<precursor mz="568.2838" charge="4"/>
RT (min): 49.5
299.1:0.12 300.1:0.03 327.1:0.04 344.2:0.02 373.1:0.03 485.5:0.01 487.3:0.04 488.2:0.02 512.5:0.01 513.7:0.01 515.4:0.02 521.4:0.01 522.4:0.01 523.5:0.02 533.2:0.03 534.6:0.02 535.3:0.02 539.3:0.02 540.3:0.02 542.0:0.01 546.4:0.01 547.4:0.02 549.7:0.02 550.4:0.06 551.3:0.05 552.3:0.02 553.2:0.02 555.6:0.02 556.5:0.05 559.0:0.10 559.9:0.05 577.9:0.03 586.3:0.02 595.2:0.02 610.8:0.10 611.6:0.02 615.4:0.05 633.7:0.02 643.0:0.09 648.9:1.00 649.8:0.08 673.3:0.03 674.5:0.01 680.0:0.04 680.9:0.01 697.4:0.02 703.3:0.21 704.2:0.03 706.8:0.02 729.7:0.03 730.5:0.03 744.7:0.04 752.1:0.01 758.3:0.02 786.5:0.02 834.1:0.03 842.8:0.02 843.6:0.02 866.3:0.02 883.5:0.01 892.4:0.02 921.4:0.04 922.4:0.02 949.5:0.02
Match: YYNVDKEEVTKDLSVNPEK (confidence 99%)
Molecular formula: C100H156N24O36; Mass error: -2.3 ppm; Share of listed intensity explained: 60%; Measured neutral mass: 2269.106 Da; Stretches of unproven order: V4-E7, V9-T10, K11-D12, P17-K19
What each peak is: 299.1 (a2+), 327.1 (b2+), 373.1 (y3+), 487.3 (y4+), 515.4 (y9++), 586.3 (y5+), 610.8 (y16+++), 615.4 (y11++), 643.0 (y17-H2O+++ or y17-NH3+++), 648.9 (y17+++), 673.3 (y6+), 674.5 (y6+ iso1), 680.0 (y12++), 703.3 (y18+++), 786.5 (y7+), 892.4 (b15++)

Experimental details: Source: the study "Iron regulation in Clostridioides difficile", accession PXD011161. The sample is from Clostridioides difficile 050-P50-2011. The study examines how Clostridioides difficile adapts to iron limitation and what role the ferric uptake regulator Fur plays, using transcriptomics, proteomics and metabolomics. Wild type and a fur mutant were grown in minimal medium with low (0.2 µM) or high (15 µM) iron and harvested in exponential phase. Sample details: material: cells (cytoplasmic proteome); genotype: wild type; treatment: low iron; dose: 0.2 µM iron; time: exponential growth phase; medium: Clostridium difficile minimal medium (CDMM). Digestion was done with trypsin. Spectra were recorded on LTQ Orbitrap Elite using CID fragmentation. MS2 resolution: low (0.5 m/z tolerance).